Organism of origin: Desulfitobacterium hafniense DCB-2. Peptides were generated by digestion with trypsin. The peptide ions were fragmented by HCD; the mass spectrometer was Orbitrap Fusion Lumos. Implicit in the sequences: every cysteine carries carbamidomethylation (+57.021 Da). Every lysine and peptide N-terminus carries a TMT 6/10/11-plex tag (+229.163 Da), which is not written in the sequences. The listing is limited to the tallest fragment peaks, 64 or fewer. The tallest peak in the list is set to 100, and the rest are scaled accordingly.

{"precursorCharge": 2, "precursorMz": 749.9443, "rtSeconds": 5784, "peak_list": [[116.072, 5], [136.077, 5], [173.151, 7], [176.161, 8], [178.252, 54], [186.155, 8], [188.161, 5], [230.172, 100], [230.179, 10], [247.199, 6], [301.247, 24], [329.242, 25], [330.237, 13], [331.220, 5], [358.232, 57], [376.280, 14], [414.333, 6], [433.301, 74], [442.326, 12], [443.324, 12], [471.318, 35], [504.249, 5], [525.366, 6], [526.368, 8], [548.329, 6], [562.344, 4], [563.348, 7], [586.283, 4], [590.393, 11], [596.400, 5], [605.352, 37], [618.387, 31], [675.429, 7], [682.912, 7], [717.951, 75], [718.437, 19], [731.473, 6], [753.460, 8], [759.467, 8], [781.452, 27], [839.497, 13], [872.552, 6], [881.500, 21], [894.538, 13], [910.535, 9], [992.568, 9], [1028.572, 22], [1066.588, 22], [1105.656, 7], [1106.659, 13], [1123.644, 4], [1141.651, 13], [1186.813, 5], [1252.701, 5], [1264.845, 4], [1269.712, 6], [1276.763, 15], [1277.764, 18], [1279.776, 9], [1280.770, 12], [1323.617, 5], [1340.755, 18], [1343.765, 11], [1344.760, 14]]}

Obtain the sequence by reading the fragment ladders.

The precursor ion (m/z 749.9443, charge 2+) has a neutral mass of 1497.874 Da.

y ladder, starting at 19.018 for water plus a proton, read from the C-terminus:
y1 376.280: +357.262 = K(+229.16)
y2 433.301: +57.021 = G
y3 548.329: +115.028 = D
y4 605.352: +57.023 = G
y5 718.437: +113.085 = L/I
y6 881.500: +163.063 = Y
y7 1028.572: +147.072 = F
y8 1141.651: +113.079 = L/I
MH+ minus the last y ion: 357.23 = Q with the terminal +229.16

b ladder, read from the N-terminal end, beginning with a proton (1.007):
b1 358.232: +357.225 = Q with the terminal +229.16
b2 471.318: +113.086 = L/I
b3 618.387: +147.069 = F
b4 781.452: +163.065 = Y
b5 894.538: +113.086 = L/I
b7 1066.588: +172.050 = a gap that may be D + G (this step gives no order)
MH+ minus water minus the last b ion: 414.28 = a gap that may be G + K(+229.16) (this step gives no order)

Matched peptide: QLFYLGDGK. Calculated mass: 1497.860 Da. Caveat: nothing in these steps tells L from I.

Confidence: secure, 99%
Peaks accounted for: 136.077 is immonium Y, 230.172 is whole tag, 330.237 is a1, 358.232 is b1, 376.280 is y1, 433.301 is y2, 443.324 is a2, 471.318 is b2, 548.329 is y3, 590.393 is a3, 605.352 is y4, 618.387 is b3, 718.437 is y5, 753.460 is a4, 781.452 is b4, 881.500 is y6, 894.538 is b5, 1028.572 is y7, 1066.588 is b7, 1123.644 is y8-H2O, 1141.651 is y8